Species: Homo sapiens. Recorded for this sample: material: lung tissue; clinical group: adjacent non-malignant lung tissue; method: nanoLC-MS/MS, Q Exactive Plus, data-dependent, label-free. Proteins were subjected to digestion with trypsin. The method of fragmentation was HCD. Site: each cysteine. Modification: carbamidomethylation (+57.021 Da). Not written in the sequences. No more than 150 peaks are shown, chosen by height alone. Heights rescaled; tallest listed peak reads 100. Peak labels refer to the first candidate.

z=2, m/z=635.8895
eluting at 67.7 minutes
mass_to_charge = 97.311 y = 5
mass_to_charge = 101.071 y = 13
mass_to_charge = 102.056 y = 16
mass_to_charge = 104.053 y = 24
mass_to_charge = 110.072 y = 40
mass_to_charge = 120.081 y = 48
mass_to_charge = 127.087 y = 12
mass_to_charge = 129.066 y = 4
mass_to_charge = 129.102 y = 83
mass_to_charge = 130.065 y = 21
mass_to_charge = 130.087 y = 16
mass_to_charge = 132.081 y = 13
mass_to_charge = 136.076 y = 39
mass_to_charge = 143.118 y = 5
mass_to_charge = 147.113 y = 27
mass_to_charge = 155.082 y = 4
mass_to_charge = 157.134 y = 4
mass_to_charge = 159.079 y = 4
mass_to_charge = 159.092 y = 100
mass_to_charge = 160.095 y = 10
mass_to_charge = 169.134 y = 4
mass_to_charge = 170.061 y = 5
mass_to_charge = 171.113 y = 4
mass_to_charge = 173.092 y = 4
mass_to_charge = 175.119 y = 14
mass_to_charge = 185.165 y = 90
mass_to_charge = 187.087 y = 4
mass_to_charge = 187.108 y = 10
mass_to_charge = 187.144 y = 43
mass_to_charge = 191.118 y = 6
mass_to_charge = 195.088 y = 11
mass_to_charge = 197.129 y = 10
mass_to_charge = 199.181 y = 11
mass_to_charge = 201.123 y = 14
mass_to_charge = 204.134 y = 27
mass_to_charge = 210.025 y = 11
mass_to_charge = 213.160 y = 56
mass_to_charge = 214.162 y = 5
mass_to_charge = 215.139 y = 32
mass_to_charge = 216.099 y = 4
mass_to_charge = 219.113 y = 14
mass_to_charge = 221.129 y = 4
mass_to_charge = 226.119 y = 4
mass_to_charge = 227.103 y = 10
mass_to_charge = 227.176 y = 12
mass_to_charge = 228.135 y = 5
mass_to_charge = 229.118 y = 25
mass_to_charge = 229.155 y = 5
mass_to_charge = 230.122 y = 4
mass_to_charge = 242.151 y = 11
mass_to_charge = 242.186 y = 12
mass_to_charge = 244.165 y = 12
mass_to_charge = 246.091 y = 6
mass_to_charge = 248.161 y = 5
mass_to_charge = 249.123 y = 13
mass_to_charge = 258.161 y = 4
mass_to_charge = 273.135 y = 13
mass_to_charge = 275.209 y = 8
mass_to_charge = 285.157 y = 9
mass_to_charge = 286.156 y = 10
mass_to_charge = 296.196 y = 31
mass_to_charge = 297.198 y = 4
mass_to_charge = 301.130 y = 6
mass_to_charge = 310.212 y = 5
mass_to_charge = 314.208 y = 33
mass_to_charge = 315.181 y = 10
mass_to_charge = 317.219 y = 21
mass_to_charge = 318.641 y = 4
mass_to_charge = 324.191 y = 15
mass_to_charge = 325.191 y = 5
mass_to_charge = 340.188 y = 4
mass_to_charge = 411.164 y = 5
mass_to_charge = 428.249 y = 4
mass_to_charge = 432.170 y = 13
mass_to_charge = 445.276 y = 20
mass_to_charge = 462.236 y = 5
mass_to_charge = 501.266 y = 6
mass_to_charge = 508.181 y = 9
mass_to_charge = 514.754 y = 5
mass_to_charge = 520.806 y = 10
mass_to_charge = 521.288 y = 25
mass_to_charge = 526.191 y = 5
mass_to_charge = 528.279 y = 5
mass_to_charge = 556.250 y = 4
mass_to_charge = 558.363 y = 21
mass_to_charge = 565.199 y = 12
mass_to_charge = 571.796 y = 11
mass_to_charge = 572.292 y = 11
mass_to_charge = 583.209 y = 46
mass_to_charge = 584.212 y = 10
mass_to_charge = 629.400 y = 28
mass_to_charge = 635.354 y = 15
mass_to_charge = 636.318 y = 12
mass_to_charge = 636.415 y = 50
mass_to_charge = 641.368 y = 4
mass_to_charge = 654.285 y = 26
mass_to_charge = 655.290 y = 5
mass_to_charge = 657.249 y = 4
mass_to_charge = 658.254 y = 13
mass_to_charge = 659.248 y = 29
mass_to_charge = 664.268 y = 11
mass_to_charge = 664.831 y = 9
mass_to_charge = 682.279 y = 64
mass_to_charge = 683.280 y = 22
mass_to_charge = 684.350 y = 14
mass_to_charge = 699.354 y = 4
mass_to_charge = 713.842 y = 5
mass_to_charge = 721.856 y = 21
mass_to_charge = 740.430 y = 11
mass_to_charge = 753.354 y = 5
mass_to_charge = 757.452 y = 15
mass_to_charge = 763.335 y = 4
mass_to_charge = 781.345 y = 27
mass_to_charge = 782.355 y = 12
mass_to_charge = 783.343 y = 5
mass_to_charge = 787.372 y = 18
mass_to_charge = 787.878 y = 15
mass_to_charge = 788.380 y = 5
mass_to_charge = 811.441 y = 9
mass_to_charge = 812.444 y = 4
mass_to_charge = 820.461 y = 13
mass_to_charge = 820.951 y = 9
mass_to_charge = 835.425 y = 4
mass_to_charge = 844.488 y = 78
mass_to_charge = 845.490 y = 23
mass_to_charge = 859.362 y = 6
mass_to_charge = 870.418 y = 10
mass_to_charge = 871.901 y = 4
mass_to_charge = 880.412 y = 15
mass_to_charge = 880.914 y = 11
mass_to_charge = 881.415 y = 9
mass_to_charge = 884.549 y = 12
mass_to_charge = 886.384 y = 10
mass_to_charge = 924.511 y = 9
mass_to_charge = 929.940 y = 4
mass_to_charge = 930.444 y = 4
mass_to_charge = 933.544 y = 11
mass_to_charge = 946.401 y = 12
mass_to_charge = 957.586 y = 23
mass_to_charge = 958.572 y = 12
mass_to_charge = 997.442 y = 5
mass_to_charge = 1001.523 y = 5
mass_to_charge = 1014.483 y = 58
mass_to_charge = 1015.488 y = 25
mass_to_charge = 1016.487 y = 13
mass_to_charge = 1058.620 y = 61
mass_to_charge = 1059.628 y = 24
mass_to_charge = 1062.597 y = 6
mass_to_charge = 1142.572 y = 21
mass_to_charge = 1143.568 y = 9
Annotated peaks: 147.11 y1+, 204.13 y2+, 317.22 y3+, 445.28 y4+, 558.36 y5+, 629.40 y6+, 757.45 y7+, 844.49 y8+, 1058.62 y10+, 213.16 b2+, 314.21 b3+, 129.10 y1-H2O+, 130.09 y1-NH3+, 187.11 y2-NH3+, 428.25 y4-NH3+, 740.43 y7-NH3+, 520.81 y10-H2O++, 296.20 b3-H2O+, 185.17 a2+, 101.07 imm Q, 214.16 b2+ isotope, 297.20 b3-H2O+ isotope, 845.49 y8+ isotope, 1059.63 y10+ isotope
Plausible peptides: {"VLTLSQAIQLGK": "99%"}
Share of listed intensity explained: 30%
Backbone bonds with an ion: 10 of 11
From protein: Microtubule-actin cross-linking factor 1, isoforms 1/2/3/4/5 (MACF1, Q9UPN3)
Taxon: Homo sapiens
Stretches of unproven order: V1-L2